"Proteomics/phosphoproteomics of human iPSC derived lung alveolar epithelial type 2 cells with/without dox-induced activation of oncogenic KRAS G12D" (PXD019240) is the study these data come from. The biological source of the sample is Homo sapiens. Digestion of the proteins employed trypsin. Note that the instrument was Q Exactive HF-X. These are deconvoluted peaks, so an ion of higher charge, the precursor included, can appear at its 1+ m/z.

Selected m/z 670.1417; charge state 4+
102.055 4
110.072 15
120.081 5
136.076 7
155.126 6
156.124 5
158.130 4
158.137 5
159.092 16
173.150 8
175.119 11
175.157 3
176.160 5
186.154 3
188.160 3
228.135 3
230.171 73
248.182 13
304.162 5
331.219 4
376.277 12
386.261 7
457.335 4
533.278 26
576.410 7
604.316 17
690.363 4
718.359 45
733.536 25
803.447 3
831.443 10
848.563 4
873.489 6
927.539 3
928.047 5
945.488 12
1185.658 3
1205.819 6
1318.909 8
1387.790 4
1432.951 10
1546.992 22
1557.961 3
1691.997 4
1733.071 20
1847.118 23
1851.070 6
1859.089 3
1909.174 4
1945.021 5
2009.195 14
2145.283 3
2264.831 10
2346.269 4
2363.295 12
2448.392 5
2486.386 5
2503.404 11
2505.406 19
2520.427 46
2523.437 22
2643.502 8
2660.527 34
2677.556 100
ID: [TMT6plex]-TSDANINWNNLK[TMT6plex]DK[TMT6plex]K[TMT6plex]
How sure: confident, 99%
Molecular formula: C107[13C]16H201N27[15N]4O34 | Share of listed intensity explained: 56% | Bonds covered: 13 of 14 | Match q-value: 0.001 | Protein match: Serotransferrin (TF, Q29443) | Residues: 457-471 | Organism: Bos taurus | Measured neutral mass: 2676.538 Da | Order not shown by the fragments: S2-D3
Marked peaks:
159.09  imm W
230.17  whole tag
331.22  b1
376.28  y1
533.28  b3
604.32  b4
690.36  a5
718.36  b5
733.54  y2
803.45  a6
831.44  b6
848.56  y3
945.49  b7
1205.82  y4
1318.91  y5
1432.95  y6
1546.99  y7
1733.07  y8
1847.12  y9
1945.02  b13
2145.28  y12
2677.56  p